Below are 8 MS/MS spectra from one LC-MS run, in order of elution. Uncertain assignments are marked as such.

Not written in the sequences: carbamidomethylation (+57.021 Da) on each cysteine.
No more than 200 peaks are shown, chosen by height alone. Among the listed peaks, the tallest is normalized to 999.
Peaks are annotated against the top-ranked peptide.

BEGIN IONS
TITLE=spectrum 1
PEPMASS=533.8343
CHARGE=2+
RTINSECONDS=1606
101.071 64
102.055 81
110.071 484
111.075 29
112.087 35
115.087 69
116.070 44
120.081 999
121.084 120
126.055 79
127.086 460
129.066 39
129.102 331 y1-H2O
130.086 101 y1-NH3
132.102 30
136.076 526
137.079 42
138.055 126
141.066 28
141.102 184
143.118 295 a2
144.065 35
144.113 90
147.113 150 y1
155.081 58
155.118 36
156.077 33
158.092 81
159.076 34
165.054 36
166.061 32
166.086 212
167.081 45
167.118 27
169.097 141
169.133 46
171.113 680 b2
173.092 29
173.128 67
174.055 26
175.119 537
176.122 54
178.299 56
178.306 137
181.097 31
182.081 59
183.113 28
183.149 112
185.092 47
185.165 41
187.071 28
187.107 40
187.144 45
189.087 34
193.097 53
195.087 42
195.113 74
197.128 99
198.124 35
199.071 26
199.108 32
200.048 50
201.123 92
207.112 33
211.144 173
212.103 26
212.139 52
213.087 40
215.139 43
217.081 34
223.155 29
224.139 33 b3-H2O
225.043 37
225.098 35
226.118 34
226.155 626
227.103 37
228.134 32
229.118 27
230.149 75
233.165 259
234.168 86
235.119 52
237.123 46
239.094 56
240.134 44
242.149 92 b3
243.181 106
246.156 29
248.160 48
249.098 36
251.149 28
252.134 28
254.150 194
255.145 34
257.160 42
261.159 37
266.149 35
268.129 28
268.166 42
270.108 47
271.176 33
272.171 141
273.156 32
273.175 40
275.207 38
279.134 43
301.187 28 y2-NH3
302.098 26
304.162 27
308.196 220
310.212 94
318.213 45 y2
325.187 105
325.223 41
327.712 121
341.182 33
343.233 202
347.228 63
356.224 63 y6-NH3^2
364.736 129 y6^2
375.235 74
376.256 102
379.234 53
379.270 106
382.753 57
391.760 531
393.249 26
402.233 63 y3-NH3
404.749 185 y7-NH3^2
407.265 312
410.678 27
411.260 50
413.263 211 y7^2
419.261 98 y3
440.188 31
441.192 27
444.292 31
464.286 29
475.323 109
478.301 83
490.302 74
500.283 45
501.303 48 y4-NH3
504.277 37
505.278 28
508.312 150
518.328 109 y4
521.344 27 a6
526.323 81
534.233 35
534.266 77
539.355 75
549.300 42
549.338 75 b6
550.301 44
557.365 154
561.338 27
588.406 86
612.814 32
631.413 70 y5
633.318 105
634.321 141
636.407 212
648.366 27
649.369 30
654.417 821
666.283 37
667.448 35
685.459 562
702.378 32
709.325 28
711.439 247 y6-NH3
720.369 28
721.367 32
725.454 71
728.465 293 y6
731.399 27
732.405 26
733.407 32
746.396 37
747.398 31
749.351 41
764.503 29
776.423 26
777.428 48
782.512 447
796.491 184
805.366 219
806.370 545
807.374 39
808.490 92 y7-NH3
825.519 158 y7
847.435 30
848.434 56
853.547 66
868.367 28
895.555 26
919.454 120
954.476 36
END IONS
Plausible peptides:
* VAAPPLVTK[Carbamyl]K	90%
Calculated mass: 1065.6546 Da
Source protein: 60S ribosomal protein L7a (O3P69_005995, A0AAW0U953)
Protein positions: 17-26

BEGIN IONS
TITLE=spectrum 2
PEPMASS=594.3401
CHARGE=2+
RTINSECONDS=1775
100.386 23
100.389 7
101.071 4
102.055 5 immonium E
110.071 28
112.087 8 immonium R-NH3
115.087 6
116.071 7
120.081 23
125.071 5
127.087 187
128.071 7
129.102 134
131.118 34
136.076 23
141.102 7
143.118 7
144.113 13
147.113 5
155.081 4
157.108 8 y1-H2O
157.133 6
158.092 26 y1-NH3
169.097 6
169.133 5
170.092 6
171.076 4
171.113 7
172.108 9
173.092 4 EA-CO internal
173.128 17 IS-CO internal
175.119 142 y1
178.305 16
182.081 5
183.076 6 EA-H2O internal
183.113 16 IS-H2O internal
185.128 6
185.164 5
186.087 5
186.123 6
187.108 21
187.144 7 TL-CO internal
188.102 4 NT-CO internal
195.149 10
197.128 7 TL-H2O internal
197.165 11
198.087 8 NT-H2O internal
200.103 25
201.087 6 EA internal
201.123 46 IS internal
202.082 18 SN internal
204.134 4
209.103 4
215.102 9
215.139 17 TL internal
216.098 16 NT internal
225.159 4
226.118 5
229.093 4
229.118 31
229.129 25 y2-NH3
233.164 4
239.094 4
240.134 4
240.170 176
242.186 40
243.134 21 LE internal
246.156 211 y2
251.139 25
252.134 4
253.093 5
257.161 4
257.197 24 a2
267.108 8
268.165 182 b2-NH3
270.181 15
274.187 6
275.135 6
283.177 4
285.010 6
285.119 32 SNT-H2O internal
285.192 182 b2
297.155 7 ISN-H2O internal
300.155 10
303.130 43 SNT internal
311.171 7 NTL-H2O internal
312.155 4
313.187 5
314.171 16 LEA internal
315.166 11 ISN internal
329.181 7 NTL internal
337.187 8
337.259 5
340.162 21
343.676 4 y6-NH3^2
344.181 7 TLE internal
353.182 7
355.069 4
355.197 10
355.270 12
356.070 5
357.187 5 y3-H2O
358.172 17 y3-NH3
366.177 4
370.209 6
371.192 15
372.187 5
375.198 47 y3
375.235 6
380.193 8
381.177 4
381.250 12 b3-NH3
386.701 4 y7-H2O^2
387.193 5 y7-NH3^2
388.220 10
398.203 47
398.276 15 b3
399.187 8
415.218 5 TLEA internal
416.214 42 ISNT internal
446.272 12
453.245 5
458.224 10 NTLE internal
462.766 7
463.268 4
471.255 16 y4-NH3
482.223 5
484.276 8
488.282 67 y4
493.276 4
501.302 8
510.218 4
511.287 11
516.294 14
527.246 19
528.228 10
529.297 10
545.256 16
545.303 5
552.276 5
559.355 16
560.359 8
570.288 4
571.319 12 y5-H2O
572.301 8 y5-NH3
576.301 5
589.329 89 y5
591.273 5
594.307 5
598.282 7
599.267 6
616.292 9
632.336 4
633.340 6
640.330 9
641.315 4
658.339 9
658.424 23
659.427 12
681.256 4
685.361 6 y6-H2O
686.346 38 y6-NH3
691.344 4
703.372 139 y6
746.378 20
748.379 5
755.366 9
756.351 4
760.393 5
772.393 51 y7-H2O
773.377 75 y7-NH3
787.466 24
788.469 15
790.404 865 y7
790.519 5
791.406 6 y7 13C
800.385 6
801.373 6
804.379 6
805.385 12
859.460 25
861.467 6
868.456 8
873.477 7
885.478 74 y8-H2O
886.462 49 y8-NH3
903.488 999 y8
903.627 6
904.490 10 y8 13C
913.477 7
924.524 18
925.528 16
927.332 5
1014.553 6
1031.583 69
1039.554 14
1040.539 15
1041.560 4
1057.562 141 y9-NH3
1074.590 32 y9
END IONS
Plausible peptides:
* IK[Carbamyl]ISNTLEAR	55%
* [Carbamyl]-IKISNTLEAR	30%
The fragments leave the site open.
Source protein: Uncharacterized protein (O3P69_015884, A0AAW0T7W8)
Protein positions: 191-200

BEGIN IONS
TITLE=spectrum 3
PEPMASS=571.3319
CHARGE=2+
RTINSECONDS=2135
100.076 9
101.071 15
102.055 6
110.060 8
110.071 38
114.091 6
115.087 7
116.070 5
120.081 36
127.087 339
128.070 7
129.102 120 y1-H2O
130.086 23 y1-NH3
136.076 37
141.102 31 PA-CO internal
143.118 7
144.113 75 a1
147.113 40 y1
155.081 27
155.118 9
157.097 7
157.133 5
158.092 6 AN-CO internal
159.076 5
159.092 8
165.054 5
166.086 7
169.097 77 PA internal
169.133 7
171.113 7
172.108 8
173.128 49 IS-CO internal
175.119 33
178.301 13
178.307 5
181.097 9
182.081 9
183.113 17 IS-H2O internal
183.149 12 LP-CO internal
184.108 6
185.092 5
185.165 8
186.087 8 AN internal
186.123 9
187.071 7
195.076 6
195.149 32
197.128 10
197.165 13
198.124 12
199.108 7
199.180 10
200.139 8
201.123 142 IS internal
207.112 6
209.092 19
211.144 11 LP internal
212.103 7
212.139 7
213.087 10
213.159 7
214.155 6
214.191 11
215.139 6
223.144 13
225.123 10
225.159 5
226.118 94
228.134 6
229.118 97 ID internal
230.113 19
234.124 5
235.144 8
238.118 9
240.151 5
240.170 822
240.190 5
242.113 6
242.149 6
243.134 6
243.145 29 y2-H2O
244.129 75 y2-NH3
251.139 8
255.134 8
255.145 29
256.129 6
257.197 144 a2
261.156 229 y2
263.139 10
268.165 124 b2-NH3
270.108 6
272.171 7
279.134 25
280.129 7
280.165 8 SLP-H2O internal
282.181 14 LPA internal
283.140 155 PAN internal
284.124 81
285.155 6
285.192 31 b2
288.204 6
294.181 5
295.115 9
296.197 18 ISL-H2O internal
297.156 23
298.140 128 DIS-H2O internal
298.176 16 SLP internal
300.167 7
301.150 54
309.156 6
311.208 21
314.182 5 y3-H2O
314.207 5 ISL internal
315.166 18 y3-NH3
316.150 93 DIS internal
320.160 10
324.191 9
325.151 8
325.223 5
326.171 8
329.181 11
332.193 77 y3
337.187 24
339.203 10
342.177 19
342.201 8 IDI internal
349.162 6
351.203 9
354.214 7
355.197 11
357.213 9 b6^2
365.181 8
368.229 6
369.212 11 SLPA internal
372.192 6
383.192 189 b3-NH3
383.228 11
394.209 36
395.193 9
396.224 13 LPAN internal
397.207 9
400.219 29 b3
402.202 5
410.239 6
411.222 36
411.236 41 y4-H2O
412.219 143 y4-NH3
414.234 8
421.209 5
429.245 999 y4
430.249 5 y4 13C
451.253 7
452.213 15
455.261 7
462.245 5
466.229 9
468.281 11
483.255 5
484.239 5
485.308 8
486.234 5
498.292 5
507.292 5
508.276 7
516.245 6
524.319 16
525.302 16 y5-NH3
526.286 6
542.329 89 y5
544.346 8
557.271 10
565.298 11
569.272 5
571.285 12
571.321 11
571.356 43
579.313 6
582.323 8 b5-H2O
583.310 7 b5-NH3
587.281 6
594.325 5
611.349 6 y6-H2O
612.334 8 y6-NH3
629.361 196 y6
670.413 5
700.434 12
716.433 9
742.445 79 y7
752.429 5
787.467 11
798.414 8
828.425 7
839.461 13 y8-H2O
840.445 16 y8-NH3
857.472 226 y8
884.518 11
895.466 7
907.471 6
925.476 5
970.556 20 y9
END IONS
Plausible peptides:
* K[Carbamyl]IDISLPANK	75%
* [Carbamyl]-KIDISLPANK	15%
The fragments leave the site open.
Source protein: Persulfide dioxygenase ETHE1, mitochondrial (O3P69_005751, A0AAW0UA82)
Protein positions: 283-292

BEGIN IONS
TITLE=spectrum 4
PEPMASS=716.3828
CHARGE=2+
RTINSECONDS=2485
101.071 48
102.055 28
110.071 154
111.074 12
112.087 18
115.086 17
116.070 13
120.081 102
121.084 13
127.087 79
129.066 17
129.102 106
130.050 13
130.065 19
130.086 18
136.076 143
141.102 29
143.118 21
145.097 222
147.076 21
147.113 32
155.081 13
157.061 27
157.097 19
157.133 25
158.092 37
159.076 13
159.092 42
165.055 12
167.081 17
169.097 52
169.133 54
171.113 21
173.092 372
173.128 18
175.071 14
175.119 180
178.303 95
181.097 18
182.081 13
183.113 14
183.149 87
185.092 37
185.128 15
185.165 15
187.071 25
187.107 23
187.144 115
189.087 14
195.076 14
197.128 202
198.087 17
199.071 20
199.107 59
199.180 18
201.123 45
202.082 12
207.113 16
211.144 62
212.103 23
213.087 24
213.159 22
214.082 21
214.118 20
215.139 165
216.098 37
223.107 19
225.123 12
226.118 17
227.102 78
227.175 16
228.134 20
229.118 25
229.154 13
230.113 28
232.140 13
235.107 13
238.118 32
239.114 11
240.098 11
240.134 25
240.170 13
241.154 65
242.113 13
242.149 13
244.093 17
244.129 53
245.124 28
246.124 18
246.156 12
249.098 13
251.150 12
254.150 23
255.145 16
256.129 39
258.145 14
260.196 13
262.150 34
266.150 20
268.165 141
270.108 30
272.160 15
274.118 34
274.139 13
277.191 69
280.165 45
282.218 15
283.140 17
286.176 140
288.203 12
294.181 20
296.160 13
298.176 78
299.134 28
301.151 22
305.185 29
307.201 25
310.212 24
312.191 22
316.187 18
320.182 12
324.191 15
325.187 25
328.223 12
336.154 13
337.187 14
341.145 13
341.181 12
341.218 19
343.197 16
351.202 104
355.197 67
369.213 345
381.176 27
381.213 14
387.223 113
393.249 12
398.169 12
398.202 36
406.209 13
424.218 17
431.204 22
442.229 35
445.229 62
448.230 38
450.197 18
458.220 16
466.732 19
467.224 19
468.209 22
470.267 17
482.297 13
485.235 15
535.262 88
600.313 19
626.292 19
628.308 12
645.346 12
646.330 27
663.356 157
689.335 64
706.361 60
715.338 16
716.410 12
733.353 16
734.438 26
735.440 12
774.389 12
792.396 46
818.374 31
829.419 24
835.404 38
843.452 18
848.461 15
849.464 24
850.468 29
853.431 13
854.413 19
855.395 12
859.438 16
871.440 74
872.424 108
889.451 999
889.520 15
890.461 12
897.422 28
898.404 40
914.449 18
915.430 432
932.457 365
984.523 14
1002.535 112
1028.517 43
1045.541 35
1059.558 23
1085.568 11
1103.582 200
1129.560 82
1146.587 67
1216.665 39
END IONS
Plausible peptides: unknown

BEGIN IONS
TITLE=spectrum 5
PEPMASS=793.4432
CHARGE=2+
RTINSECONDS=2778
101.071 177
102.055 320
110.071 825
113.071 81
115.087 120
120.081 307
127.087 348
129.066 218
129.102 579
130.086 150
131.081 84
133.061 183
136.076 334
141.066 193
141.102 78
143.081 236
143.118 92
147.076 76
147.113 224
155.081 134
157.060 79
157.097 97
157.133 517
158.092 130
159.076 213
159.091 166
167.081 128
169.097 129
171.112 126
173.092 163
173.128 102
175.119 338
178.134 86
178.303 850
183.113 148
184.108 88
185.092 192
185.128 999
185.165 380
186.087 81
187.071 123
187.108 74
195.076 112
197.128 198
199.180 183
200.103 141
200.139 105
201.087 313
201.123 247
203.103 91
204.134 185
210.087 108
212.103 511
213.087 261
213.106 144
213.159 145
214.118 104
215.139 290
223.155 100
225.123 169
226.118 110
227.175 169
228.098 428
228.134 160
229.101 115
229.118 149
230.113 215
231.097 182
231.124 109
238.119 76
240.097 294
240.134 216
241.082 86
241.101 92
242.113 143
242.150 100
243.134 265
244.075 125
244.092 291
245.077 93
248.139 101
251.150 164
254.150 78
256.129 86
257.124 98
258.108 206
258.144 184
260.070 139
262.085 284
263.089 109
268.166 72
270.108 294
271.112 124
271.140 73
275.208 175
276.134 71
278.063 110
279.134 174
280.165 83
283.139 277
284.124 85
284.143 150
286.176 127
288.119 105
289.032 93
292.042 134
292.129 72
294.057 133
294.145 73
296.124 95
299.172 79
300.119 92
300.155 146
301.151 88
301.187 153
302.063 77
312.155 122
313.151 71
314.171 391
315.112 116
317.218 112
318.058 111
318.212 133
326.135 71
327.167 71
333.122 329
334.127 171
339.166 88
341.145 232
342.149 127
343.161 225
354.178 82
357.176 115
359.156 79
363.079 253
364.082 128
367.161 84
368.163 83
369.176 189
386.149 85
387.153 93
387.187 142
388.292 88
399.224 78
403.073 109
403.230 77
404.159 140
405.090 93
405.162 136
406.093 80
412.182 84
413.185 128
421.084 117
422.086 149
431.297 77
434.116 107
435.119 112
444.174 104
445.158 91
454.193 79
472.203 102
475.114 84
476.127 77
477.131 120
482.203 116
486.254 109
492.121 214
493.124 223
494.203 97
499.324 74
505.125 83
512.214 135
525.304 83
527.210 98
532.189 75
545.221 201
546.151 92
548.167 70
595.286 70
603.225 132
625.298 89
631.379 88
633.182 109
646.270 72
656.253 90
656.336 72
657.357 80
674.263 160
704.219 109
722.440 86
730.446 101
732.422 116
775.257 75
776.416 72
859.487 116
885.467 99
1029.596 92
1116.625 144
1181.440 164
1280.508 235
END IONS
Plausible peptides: unknown

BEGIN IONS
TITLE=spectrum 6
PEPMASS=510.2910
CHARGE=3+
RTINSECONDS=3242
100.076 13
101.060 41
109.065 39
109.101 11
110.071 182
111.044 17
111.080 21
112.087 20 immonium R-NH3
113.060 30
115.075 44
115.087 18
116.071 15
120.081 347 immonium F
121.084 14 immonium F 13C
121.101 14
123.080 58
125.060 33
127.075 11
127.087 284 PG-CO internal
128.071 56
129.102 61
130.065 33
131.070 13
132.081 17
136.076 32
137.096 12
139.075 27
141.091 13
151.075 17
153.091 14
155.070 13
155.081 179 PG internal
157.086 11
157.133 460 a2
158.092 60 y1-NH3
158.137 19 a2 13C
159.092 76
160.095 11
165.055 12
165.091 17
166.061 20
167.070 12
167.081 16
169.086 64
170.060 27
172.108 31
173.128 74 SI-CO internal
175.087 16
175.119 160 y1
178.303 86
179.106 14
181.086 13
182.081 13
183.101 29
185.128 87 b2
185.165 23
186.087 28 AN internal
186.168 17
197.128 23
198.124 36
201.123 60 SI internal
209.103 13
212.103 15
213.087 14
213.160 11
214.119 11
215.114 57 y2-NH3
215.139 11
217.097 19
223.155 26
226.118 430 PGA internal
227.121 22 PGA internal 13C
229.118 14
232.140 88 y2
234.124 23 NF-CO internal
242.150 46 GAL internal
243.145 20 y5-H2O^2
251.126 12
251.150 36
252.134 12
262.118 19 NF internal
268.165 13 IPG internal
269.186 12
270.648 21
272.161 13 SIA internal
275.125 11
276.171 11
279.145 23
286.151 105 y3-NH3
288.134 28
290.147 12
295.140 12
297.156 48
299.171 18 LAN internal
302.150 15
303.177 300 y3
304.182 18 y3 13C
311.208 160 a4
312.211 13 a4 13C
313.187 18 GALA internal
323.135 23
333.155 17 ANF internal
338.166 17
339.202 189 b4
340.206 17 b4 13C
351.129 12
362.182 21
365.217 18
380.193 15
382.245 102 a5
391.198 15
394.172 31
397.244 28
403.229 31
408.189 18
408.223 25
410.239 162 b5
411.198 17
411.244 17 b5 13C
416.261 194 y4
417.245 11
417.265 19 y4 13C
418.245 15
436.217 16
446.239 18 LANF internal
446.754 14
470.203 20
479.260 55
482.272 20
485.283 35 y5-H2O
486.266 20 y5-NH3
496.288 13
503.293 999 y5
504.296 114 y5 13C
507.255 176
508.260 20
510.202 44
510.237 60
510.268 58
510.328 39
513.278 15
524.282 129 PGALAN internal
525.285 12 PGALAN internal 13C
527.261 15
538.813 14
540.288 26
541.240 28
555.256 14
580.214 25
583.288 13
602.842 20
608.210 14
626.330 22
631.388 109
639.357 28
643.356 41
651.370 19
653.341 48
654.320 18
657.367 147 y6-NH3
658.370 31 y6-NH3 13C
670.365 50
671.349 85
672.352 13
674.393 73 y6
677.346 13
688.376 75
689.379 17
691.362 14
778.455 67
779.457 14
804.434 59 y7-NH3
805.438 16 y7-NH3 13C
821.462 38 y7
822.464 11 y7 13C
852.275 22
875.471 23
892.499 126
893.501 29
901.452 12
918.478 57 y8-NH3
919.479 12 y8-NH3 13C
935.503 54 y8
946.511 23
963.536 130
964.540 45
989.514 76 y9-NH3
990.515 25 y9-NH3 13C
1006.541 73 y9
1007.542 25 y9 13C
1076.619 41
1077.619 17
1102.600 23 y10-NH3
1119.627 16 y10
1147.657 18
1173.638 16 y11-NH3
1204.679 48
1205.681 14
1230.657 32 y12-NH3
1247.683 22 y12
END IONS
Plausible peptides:
* AIPGALANFK[Carbamyl]SIAGR	65%
* [Carbamyl]-AIPGALANFKSIAGR	25%
The fragments leave the site open.
Source protein: Uncharacterized protein (O3P69_015884, A0AAW0T7W8)
Protein positions: 147-161

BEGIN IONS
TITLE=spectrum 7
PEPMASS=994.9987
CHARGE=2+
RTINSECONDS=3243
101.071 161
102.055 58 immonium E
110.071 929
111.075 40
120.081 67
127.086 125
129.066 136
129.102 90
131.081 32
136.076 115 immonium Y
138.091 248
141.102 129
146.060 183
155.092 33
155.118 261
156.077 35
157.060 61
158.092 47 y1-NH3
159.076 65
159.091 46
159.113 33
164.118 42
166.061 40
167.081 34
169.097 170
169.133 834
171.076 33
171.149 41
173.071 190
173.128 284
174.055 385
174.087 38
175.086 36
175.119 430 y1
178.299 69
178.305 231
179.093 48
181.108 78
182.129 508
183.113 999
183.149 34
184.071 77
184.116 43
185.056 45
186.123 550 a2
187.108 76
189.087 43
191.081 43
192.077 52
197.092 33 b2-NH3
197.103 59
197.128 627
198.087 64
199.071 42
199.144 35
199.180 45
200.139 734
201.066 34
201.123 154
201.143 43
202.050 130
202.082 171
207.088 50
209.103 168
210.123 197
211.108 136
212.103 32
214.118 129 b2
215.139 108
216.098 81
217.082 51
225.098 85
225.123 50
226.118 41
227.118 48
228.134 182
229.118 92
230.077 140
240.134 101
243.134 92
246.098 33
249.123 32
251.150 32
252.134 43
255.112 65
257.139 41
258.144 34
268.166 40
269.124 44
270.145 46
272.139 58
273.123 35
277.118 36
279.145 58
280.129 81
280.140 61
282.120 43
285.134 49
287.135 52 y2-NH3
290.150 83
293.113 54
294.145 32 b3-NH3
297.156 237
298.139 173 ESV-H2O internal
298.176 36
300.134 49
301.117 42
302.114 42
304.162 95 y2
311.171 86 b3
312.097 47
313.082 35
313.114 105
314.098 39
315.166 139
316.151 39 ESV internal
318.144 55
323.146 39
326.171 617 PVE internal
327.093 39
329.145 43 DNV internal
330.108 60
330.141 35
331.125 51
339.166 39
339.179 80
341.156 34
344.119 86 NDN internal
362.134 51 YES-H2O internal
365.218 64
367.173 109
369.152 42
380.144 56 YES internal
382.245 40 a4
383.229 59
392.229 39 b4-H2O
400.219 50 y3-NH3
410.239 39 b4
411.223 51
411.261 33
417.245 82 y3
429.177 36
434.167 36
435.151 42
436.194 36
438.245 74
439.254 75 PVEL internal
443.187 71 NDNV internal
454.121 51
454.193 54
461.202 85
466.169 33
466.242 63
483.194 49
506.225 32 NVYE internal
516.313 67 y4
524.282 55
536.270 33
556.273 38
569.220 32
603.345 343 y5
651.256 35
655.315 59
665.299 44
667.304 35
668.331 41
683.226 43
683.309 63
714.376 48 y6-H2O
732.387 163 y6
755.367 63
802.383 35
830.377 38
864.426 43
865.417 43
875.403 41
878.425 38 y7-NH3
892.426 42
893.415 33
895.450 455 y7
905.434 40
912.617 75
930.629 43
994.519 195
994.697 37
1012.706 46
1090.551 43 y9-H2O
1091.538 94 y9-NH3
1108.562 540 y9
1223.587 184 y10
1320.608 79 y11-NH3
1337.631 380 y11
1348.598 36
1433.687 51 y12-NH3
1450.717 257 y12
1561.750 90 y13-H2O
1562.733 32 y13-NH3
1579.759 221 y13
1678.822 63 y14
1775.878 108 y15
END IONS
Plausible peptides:
* NVPVELNDNVYESVIER	99%
Calculated mass: 1987.9851 Da
Source protein: Glutathione S-transferase kappa (O3P69_016618, A0AAW0SYR2)
Protein positions: 64-80

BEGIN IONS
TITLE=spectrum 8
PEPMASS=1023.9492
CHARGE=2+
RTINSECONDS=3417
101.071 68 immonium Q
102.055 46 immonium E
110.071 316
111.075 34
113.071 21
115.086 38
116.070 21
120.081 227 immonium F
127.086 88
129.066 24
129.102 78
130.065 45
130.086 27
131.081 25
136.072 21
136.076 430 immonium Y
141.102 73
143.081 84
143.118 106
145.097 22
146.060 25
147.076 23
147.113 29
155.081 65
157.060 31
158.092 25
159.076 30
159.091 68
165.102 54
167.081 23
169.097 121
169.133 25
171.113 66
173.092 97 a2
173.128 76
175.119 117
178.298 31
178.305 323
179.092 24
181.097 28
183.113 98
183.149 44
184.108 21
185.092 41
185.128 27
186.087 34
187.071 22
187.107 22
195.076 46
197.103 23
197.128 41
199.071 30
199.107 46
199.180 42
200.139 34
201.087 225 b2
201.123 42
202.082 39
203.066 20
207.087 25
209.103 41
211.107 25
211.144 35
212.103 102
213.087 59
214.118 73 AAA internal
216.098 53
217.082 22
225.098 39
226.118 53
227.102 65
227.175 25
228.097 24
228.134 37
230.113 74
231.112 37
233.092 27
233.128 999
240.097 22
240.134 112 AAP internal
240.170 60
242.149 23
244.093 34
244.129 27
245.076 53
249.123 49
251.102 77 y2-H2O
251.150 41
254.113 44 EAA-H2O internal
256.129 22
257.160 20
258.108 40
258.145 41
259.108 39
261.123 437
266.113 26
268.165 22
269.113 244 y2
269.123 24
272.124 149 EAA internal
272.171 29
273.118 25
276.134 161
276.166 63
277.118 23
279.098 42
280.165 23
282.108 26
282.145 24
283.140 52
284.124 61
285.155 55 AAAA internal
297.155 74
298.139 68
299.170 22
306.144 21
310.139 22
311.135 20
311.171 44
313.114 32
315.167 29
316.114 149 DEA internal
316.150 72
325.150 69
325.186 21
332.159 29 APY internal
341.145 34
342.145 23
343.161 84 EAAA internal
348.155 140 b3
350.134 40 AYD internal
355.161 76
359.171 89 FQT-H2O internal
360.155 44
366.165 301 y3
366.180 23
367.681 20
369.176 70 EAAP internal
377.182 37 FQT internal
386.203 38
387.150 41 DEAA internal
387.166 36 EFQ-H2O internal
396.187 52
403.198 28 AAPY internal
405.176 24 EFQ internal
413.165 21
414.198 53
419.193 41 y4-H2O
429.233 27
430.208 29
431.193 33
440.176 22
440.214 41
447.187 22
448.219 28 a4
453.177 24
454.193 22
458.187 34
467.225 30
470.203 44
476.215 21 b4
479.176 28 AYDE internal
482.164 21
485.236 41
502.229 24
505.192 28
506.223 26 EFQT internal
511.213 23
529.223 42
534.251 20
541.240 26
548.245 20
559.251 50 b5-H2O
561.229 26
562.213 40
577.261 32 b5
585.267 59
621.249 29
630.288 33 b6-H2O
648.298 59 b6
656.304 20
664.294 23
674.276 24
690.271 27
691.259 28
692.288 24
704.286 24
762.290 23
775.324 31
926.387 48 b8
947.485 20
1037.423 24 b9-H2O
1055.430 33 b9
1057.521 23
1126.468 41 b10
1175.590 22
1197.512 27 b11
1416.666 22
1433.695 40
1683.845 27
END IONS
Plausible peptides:
* AEFQTAYDEAAAAAEAAPYS	80%

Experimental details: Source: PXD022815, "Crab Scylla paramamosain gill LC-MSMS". Source species: Scylla paramamosain. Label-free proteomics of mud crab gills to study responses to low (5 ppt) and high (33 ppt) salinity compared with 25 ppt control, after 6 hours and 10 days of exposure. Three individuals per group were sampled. Gill proteins extracted with 8 M urea and sonication, cleaned up, separated by SDS-PAGE in five fractions, in-gel trypsin digestion, fractions pooled; C18 nanoLC with 194 min gradient on Orbitrap Fusion Lumos, DDA HCD; MaxQuant LFQ. For digestion, trypsin was used. Spectra were acquired by HCD fragmentation; the instrument was Orbitrap Fusion Lumos.